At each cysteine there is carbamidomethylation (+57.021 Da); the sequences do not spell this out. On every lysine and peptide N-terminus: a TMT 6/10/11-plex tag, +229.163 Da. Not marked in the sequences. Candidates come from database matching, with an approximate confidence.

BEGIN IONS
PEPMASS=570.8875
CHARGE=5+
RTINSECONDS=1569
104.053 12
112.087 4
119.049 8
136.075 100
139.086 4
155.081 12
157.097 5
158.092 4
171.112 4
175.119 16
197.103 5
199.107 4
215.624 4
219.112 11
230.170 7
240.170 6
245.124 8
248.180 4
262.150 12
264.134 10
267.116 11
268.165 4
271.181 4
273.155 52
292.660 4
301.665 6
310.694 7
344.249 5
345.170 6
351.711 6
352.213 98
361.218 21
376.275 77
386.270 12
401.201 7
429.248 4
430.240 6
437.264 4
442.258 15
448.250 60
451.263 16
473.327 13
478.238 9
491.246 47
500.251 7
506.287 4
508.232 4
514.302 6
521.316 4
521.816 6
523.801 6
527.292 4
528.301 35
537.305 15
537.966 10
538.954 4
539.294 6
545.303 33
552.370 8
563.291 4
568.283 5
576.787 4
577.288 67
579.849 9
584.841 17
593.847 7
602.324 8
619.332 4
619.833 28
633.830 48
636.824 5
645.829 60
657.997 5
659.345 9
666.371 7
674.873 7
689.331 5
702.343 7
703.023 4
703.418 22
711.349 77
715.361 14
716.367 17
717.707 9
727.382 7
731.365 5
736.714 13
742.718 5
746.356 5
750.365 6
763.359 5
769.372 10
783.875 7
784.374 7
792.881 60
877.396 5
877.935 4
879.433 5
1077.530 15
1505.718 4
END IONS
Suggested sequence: RPHT[Phospho]PTPGIYMGRPTYGGGPSVSR (99%)
Mods: phosphorylation on T4; Chemical formula: C119[13C]4H194N36[15N]O37PS; Calculated mass: 2849.3999 Da; Mass error: +0.4 ppm; Matched intensity: 74%; Backbone bonds with an ion: 19 of 23; From protein: Transformer-2 protein homolog alpha (tra2b, A0A8M2BEY8); Organism: Danio rerio; Order not fixed by the main ion series: P2-H3, P5-T6, G12-R13, P14-T15
Assigned peaks: 104.053: imm M; 112.087: imm R-17; 136.075: imm Y; 155.081: int(PG); 158.092: y1-17; 171.112: int(GI); 175.119: y1; 199.107: int(PT); 215.624: y4-18^2; 230.170: tag ion; 245.124: y2-17; 262.150: y2; 268.165: int(PGI); 273.155: y5^2; 292.660: y6-18^2; 301.665: y6^2; 310.694: b3^2; 345.170: int(MGR); 352.213: b4-98^2; 361.218: y3; 386.270: b1; 401.201: b4^2; 430.240: y4-18; 448.250: y4; 451.263: b6-98^2; 491.246: b6-18^2; 500.251: b6^2; 508.232: int(YMGR); 527.292: y5-18; 528.301: b8-98^2; 545.303: y5; 568.283: b8-18^2; 577.288: b8^2; 584.841: b9-98^2; 602.324: y6; 633.830: b9^2; 636.824: y13-18^2; 645.829: y13^2; 657.997: b15^3; 659.345: y7; 666.371: b10-98^2; 702.343: y14-18^2; 703.418: b4-98; 711.349: y14^2; 715.361: b10^2; 716.367: y8; 731.365: b17^3; 750.365: b18^3; 769.372: b19^3; 783.875: y15-18^2; 784.374: b4-17; 792.881: y15^2; 877.935: y17^2; 879.433: y9; 1077.530: y11

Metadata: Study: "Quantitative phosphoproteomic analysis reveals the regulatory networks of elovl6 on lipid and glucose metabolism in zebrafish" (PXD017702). The biological material was derived from Danio rerio. Conditions of this sample: material: liver; extract: IMAC phosphopeptide enrichment; tmt mix: wild type and elovl6 knockout livers. The proteins had been digested by trypsin. Instrument used: Q Exactive Plus. Fragmentation used: HCD.